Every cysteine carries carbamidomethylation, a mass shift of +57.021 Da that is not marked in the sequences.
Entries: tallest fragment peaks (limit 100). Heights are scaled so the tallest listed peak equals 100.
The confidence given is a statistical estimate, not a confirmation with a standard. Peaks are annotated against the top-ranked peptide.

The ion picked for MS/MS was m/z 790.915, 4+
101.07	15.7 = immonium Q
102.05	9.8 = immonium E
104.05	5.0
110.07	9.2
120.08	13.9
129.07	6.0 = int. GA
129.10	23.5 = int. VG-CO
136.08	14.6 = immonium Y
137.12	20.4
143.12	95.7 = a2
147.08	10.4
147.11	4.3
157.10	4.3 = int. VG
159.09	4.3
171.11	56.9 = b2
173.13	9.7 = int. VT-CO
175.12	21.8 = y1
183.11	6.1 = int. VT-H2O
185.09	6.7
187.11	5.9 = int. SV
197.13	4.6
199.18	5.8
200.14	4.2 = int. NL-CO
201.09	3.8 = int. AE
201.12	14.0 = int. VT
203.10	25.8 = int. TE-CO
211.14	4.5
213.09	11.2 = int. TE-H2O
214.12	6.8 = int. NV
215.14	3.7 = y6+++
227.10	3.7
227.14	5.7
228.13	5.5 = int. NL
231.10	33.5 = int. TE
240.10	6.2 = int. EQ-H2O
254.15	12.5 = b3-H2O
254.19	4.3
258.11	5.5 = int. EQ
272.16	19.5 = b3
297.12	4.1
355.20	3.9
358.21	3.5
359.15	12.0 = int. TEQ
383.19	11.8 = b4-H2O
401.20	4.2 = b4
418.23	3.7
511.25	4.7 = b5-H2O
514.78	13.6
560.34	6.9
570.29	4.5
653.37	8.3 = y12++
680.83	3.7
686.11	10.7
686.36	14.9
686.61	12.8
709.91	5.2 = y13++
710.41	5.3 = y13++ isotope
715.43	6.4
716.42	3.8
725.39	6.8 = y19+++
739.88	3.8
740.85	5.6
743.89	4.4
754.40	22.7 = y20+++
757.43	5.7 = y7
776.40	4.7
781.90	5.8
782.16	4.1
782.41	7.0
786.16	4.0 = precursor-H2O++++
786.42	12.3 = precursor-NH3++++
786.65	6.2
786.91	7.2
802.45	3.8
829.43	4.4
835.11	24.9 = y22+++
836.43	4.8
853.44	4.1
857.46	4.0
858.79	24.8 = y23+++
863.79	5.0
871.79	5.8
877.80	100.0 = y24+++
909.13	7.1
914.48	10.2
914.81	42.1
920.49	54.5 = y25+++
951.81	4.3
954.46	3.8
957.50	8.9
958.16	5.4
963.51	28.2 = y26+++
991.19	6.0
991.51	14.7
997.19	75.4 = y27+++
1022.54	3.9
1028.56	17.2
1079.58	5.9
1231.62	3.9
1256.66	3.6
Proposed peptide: AVTEQGAELSNEERNLLSVAYKNVVGGRR picked at isotope +1
Conf.: strong
Modifications: none
Calculated monoisotopic mass: 3158.6432 Da
Explained intensity: 67%
Bonds covered: 13 of 28
Precursor neutral mass: 3159.631 Da (M+1 peak)

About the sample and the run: The sample derives from Homo sapiens. Protein digestion was performed with trypsin. Fragmentation = HCD.